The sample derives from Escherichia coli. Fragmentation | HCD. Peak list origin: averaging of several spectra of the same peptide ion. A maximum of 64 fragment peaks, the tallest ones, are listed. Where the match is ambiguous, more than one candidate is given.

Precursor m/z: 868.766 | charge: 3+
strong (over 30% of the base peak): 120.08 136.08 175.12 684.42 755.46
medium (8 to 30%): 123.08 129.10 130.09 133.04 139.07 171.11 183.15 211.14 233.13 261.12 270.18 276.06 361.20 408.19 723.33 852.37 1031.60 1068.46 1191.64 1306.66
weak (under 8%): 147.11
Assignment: PYFLSDEFSLVDC(cam)YLAPLLWR (99%)
Intensity explained: 87%
Bond coverage: 11 of 20
Order taken from the database: P1-Y2, L4-D6, F8-V11, Y14-L15, P17-L19
Assignments: immonium F = 120.08, immonium C(cam) = 133.04, immonium Y = 136.08, y1+ = 175.12, internal PL-CO = 183.15, internal PL = 211.14, a2+ = 233.13, b2+ = 261.12, internal DC(cam) = 276.06, y2+ = 361.20, b3+ = 408.19, y5+ = 684.42, b6+ = 723.33, y6+ = 755.46, b7+ = 852.37, y8+ = 1031.60, b9-H2O+ = 1068.46, y9+ = 1191.64, y10+ = 1306.66